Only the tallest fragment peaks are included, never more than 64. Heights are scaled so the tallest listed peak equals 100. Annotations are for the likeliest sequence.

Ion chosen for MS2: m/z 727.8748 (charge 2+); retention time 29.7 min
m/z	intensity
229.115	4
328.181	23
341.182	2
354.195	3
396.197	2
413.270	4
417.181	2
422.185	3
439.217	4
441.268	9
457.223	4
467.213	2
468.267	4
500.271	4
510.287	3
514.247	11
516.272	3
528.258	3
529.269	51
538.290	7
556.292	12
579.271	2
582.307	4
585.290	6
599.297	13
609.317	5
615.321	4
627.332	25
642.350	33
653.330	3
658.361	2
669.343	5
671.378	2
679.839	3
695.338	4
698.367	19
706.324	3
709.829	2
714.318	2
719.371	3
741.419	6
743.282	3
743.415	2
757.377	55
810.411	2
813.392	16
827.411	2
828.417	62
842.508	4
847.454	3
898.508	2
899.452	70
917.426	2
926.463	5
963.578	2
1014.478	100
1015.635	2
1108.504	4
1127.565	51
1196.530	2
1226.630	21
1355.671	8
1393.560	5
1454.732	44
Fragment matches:
| m/z | ion |
|---|---|
| 229.12 | b_2+ |
| 328.18 | b_3+ |
| 413.27 | a_4+ |
| 441.27 | b_4+ |
| 457.22 | internal EVLD |
| 529.27 | y_5+ |
| 538.29 | b_5-H2O+ |
| 556.29 | b_5+ |
| 609.32 | b_6-H2O+ |
| 627.33 | b_6+ |
| 642.35 | y_6+ |
| 698.37 | b_7+ |
| 757.38 | y_7+ |
| 810.41 | y_8-H2O+ |
| 813.39 | b_8+ |
| 828.42 | y_8+ |
| 899.45 | y_9+ |
| 1014.48 | y_10+ |
| 1127.57 | y_11+ |
| 1226.63 | y_12+ |
| 1355.67 | y_13+ |
| 1454.73 | p+ |
Rank 1: VEVLDAADLPAADR
Confidence: confident, 99%
Mods: none
Formula: C62H103N17O23
Precursor mass error: -4.3 ppm
Source protein: Tricalbin (PDIGIT_LOCUS7504, A0A9W4XJP3)
Location: 1117-1130
Species: Periconia digitata
Measured neutral mass: 1453.735 Da

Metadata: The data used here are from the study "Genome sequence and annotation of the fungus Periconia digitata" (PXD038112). Organism(s): Periconia digitata. Peptides were produced with trypsin as the protease. For these measurements the instrument was timsTOF Pro.